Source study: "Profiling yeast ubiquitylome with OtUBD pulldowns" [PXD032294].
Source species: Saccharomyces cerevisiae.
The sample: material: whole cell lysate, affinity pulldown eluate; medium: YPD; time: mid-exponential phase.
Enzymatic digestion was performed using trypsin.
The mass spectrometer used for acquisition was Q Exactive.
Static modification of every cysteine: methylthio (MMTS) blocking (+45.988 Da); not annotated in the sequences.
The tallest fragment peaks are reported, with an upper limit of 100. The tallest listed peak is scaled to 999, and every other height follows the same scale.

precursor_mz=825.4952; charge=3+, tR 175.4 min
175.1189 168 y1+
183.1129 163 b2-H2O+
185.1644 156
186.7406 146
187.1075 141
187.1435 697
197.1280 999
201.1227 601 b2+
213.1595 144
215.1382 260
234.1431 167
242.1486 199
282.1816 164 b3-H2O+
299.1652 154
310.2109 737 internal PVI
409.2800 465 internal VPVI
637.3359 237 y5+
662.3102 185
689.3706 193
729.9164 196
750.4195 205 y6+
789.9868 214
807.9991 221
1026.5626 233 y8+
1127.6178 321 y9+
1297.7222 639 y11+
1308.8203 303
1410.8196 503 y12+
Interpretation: LSVPVIVVGSLLGLTYLIHDLPR
Certainty: fairly high, 90%
Also possible: none in contention
Mods: none
Elemental formula: C117H196N28O30
Monoisotopic mass: 2473.4672 Da
Precursor mass error: -1.4 ppm
Intensity explained: 50%
From protein: Mitofusin FZO1 (FZO1, P38297)
Protein's organism: Saccharomyces cerevisiae